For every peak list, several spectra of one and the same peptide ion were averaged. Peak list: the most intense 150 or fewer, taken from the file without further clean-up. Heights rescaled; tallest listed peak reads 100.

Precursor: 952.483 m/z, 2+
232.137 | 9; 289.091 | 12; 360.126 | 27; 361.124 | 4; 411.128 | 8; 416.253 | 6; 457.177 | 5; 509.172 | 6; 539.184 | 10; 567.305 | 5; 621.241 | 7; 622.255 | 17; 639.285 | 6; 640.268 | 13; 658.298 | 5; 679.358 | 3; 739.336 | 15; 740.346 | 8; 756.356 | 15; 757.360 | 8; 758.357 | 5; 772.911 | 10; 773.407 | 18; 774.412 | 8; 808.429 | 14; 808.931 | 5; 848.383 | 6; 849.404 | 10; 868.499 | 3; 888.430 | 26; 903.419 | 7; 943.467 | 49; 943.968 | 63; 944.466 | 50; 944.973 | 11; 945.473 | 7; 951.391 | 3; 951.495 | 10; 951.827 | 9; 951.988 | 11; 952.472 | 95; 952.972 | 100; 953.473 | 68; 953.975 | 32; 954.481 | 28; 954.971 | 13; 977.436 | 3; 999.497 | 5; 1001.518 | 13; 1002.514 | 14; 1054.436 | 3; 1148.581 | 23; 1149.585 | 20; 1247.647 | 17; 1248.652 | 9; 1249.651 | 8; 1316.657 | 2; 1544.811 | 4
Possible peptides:
  QC[Carbamidomethyl]APSIVFIDEIDAIGR (0.99)
Bonds covered: 10 of 16 | Order taken from the database: Q1-C2, S5-I6, E11-D13, A14-I15, G16-R17
Ion assignments: 952.972 (precursor++ isotope), 952.472 (precursor++), 953.473 (precursor++ 2nd isotope), 943.968 (precursor-NH3++), 944.466 (precursor-NH3++ isotope), 943.467 (precursor-H2O++), 953.975 (precursor++ 3rd isotope), 360.126 (b(3)), 888.430 (y(8)), 1148.581 (y(10)), 1149.585 (y(10) isotope), 773.407 (y(7)), 1247.647 (y(11)), 756.356 (b(7)), 739.336 (b(7)-NH3), 808.429 (y(15)++), 1002.514 (y(9) isotope), 1001.518 (y(9)), 640.268 (b(6)-NH3), 289.091 (b(2)), 944.973 (precursor-NH3++ 2nd isotope), 772.911 (y(14)++), 1248.652 (y(11) isotope), 232.137 (y(2)), 774.412 (y(7) isotope), 740.346 (b(7)-NH3 isotope), 1249.651 (y(11) 2nd isotope), 757.360 (b(7) isotope), 945.473 (precursor-NH3++ 3rd isotope), 903.419 (b(8)), 416.253 (y(4)), 639.285 (b(6)-H2O), 999.497 (b(9)-NH3), 808.931 (y(15)++ isotope), 457.177 (b(4)), 758.357 (b(7) 2nd isotope), 1544.811 (y(14)), 361.124 (b(3) isotope)

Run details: In terms of species, the sample is from Zea mays. Spectra were acquired by CID fragmentation.